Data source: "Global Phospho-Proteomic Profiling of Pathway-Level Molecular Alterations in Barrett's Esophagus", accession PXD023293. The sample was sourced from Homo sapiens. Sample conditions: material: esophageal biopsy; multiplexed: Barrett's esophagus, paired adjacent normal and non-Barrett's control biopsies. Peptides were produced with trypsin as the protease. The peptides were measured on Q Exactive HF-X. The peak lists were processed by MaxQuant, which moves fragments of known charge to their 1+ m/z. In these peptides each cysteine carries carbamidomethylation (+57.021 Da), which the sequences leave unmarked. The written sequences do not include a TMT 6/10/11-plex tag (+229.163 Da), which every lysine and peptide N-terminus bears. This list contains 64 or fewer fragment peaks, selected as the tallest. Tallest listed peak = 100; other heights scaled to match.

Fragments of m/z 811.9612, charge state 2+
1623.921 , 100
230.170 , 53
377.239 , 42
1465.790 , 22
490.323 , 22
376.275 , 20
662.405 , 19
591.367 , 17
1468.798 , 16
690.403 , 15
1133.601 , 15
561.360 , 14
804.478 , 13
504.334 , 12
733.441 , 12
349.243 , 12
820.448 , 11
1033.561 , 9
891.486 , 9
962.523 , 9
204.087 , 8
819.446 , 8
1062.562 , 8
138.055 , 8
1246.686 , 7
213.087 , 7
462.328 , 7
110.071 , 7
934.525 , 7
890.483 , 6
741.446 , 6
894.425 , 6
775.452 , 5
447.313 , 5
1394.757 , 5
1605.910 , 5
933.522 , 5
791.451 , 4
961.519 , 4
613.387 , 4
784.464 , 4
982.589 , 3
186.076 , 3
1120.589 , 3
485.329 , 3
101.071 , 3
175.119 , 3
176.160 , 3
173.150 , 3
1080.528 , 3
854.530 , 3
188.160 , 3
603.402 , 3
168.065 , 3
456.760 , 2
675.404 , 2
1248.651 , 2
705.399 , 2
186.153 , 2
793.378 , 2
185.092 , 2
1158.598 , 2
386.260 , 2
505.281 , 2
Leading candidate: FIAEEAAASGAK
Posterior probability: 99%
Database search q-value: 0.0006
Protein: Inositol monophosphatase 2 (IMPA2, O14732)
Location: 78-89
Assignments:
* 230.170 = cleaved tag
* 349.243 = a1
* 376.275 = y1
* 377.239 = b1
* 447.313 = y2
* 462.328 = a2
* 490.323 = b2
* 504.334 = y3
* 561.360 = b3
* 591.367 = y4
* 662.405 = y5
* 690.403 = b4
* 733.441 = y6
* 791.451 = a5
* 804.478 = y7
* 819.446 = b5
* 890.483 = b6
* 933.522 = y8
* 961.519 = b7
* 1062.562 = y9
* 1133.601 = y10
* 1158.598 = b10-H2O
* 1246.686 = y11